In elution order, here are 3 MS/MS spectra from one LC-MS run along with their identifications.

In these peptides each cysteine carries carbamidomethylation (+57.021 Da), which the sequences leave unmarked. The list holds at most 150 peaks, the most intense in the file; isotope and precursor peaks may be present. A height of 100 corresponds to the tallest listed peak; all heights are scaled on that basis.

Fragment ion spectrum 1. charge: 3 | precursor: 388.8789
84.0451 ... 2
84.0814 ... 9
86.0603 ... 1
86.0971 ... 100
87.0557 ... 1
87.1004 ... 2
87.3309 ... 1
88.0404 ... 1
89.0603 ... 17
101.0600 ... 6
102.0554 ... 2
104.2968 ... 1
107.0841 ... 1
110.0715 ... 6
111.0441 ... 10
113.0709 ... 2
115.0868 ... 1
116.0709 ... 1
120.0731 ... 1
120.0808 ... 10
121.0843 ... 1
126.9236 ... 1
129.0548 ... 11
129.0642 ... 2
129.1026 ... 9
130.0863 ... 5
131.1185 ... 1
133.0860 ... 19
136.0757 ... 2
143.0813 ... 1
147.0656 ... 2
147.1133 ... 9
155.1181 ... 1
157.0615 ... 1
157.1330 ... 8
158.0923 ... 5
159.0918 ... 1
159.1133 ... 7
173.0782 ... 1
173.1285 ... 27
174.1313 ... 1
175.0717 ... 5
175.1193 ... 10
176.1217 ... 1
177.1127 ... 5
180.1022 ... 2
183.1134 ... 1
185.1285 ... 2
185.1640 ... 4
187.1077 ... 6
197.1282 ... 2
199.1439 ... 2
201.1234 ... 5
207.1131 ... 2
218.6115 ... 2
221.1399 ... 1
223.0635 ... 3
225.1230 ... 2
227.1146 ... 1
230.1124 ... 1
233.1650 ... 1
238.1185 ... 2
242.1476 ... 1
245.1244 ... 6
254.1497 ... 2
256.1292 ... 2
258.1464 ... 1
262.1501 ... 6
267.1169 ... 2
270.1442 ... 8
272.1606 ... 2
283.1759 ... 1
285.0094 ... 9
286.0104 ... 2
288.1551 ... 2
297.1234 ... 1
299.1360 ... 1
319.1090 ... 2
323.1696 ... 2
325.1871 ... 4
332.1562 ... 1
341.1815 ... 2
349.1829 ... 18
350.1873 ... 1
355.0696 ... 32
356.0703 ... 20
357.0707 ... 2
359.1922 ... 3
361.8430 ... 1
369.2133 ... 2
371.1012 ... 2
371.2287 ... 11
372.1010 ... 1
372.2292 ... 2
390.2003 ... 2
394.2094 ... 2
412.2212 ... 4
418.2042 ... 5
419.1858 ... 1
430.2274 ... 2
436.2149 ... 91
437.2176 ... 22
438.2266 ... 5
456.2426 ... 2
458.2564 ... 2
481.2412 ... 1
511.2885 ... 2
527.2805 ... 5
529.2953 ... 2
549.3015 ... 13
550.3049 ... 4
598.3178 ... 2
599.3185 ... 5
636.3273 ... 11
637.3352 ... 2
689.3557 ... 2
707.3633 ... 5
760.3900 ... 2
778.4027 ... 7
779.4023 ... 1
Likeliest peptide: VSSIAASISSSR
Chance of being right: 99%
Chemical formula: C47H85N15O19 | Observed mass: 1163.615 Da | Stretches of unproven order: V1-S2, S3-I4
Peaks accounted for:
- 86.0971: imm. L/I
- 436.2149: y4
- 173.1285: int(SI-CO)
- 437.2176: y4 isotope
- 349.1829: y3
- 549.3015: y5
- 636.3273: y6
- 175.1193: y1
- 270.1442: int(SSI-H2O)
- 157.1330: int(IA-CO)
- 159.1133: a2
- 778.4027: y8
- 262.1501: y2
- 187.1077: b2
- 245.1244: y2-NH3
- 158.0923: y1-NH3
- 201.1234: int(SI)
- 418.2042: y4-H2O
- 707.3633: y7
- 175.0717: int(SS)
- 550.3049: y5 isotope
- 359.1922: int(SSIA)
- 87.1004: imm. L/I isotope
- 369.2133: b4-H2O
- 185.1285: int(IA)
- 637.3352: y6 isotope
- 598.3178: b7-H2O
- 254.1497: int(SIA-H2O)
- 511.2885: b6-H2O
- 272.1606: int(SIA)
- 760.3900: y8-H2O
- 458.2564: b5
- 689.3557: y7-H2O
- 288.1551: int(SSI)
- 256.1292: b3-H2O
- 529.2953: b6
- 218.6115: y4++
- 779.4023: y8 isotope
- 481.2412: y10-NH3++
- 157.0615: int(SS-H2O)
- 419.1858: y4-NH3
- 183.1134: int(SI-H2O)
- 174.1313: int(SI-CO) isotope
- 350.1873: y3 isotope
- 143.0813: int(AA)
- 230.1124: int(AAS)
- 115.0868: int(AA-CO)
- 332.1562: y3-NH3
- 176.1217: y1 isotope

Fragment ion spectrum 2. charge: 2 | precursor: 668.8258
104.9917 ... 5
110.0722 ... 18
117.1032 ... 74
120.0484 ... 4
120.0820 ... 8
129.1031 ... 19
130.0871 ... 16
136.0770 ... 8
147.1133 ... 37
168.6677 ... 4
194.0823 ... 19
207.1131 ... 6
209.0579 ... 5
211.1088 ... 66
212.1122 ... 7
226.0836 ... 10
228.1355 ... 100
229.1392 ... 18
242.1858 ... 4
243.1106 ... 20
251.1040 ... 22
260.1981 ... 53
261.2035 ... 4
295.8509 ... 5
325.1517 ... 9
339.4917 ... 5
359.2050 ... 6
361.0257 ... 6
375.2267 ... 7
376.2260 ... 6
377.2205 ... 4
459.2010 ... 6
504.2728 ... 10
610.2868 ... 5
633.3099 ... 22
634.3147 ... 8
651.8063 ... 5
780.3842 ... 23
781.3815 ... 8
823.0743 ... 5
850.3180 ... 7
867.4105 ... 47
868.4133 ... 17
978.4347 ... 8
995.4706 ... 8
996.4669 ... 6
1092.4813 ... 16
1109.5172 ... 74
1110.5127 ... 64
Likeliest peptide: VQNQSFEEDLK
Chance of being right: 99%
Chemical formula: C57H89N15O22 | Observed mass: 1335.637 Da | Stretches of unproven order: V1-Q2
Peaks accounted for:
- 228.1355: b2
- 1109.5172: y9
- 211.1088: b2-NH3
- 1110.5127: y9 isotope
- 260.1981: y2
- 867.4105: y7
- 147.1133: y1
- 780.3842: y6
- 633.3099: y5
- 243.1106: int(QN)
- 129.1031: y1-H2O
- 229.1392: b2 isotope
- 868.4133: y7 isotope
- 130.0871: y1-NH3
- 1092.4813: y9-NH3
- 504.2728: y4
- 325.1517: b3-NH3
- 995.4706: y8
- 781.3815: y6 isotope
- 120.0820: imm. F
- 978.4347: y8-NH3
- 634.3147: y5 isotope
- 212.1122: b2-NH3 isotope
- 375.2267: y3
- 996.4669: y8 isotope
- 610.2868: y10-H2O++
- 261.2035: y2 isotope
- 242.1858: y2-H2O

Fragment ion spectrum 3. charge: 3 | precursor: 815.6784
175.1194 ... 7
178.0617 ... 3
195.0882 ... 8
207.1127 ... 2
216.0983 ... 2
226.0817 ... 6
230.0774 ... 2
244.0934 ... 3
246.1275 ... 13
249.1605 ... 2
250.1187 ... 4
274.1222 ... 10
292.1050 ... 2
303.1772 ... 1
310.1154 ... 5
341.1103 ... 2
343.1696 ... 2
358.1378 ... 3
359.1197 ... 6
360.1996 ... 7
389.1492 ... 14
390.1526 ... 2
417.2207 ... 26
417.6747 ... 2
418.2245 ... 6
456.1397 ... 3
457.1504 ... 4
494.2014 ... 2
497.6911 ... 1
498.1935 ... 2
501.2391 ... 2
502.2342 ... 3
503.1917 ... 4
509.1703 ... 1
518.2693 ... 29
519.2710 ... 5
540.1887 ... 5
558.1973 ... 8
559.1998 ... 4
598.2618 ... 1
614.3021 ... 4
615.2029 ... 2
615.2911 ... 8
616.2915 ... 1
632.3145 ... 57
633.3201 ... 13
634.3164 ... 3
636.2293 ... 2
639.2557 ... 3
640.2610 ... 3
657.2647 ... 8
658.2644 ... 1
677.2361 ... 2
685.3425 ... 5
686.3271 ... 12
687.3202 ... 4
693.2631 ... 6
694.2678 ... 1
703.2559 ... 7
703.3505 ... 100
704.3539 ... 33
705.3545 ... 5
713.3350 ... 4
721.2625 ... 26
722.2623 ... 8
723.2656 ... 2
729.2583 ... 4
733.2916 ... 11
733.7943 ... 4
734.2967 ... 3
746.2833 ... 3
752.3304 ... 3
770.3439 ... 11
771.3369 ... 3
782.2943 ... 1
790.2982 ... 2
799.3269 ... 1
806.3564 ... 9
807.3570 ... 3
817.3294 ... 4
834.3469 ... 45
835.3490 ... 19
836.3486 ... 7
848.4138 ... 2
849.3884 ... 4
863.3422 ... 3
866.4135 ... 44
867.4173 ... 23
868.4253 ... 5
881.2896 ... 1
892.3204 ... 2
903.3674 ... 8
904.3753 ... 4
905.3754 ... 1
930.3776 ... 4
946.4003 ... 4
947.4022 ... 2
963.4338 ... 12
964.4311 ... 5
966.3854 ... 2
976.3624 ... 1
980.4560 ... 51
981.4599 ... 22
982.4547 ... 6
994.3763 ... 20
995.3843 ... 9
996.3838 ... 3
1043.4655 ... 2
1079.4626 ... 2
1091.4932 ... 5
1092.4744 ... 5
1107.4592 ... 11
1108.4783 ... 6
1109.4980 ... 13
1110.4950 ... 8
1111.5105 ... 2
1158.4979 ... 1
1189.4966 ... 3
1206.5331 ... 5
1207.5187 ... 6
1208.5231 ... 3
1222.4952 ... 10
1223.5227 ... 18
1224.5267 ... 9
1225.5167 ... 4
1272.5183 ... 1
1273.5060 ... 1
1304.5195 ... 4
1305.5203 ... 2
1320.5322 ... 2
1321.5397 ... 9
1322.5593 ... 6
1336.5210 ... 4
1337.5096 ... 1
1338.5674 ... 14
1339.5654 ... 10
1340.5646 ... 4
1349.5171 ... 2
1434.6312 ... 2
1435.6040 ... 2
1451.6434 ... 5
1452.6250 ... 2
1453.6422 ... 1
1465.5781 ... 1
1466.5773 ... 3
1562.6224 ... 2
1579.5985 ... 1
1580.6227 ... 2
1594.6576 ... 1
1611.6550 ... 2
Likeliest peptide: GHDM[Oxidation]TYICLDNENYANTGGQR
Chance of being right: 99%
Chemical formula: C99H149N31O38S2 | Observed mass: 2444.013 Da | Stretches of unproven order: G1-H2
Peaks accounted for:
- 703.3505: y7
- 632.3145: y6
- 980.4560: y9
- 834.3469: b7
- 866.4135: y8
- 704.3539: y7 isotope
- 518.2693: y5
- 721.2625: b6
- 417.2207: y4
- 867.4173: y8 isotope
- 981.4599: y9 isotope
- 994.3763: b8
- 835.3490: b7 isotope
- 389.1492: int(CLD)
- 1338.5674: y12
- 1109.4980: y10
- 633.3201: y6 isotope
- 246.1275: int(IC-CO)
- 686.3271: y7-NH3
- 963.4338: y9-NH3
- 770.3439: b7-CH4SO
- 1107.4592: b9
- 733.2916: b12++
- 274.1222: int(IC)
- 1339.5654: y12 isotope
- 1222.4952: b10
- 995.3843: b8 isotope
- 1321.5397: y12-NH3
- 806.3564: a7
- 722.2623: b6 isotope
- 558.1973: b5
- 1110.4950: y10 isotope
- 657.2647: b6-CH4SO
- 615.2911: y6-NH3
- 195.0882: b2
- 703.2559: b6-H2O
- 836.3486: b7 2nd isotope
- 175.1194: y1
- 360.1996: y3
- 982.4547: y9 2nd isotope
- 359.1197: int(DNE)
- 226.0817: int(NE-H2O)
- 693.2631: a6
- 418.2245: y4 isotope
- 685.3425: y7-H2O
- 540.1887: b5-H2O
- 519.2710: y5 isotope
- 310.1154: b3
- 1092.4744: y10-NH3
- 705.3545: y7 2nd isotope
- 1091.4932: y10-H2O
- 1451.6434: y13
- 964.4311: y9-NH3 isotope
- 868.4253: y8 2nd isotope
- 457.1504: b4
- 930.3776: b8-CH4SO
- 503.1917: int(CLDN)
- 733.7943: b12++ isotope
- 849.3884: y8-NH3
- 614.3021: y6-H2O
- 1336.5210: b11
- 559.1998: b5 isotope
- 1340.5646: y12 2nd isotope
- 996.3838: b8 2nd isotope
- 244.0934: int(NE)
- 807.3570: a7 isotope
- 358.1378: int(NEN)
- 502.2342: int(ICLD)
- 734.2967: b12++ 2nd isotope
- 292.1050: b3-H2O
- 230.0774: int(DN)
- 417.6747: b7++
- 341.1103: int(DNE-H2O)
- 216.0983: int(NT)
- 966.3854: a8
- 390.1526: int(CLD) isotope
- 501.2391: y5-NH3
- 723.2656: b6 2nd isotope
- 498.1935: b8++ isotope
- 1434.6312: y13-NH3
- 1043.4655: b9-CH4SO
- 1079.4626: a9
- 343.1696: y3-NH3
- 494.2014: b5-CH4SO
- 616.2915: y6-NH3 isotope
- 1465.5781: b12
- 303.1772: y2
- 1594.6576: y14-NH3
- 1158.4979: b10-CH4SO
- 694.2678: a6 isotope
- 658.2644: b6-CH4SO isotope
- 497.6911: b8++
- 976.3624: b8-H2O

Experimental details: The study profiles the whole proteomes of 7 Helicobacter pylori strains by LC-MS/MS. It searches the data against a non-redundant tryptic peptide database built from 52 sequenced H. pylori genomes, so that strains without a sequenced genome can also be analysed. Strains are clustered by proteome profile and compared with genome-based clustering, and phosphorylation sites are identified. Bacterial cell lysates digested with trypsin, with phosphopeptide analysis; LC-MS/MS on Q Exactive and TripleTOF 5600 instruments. Sample conditions: organism: Helicobacter pylori. Proteins were subjected to digestion with trypsin.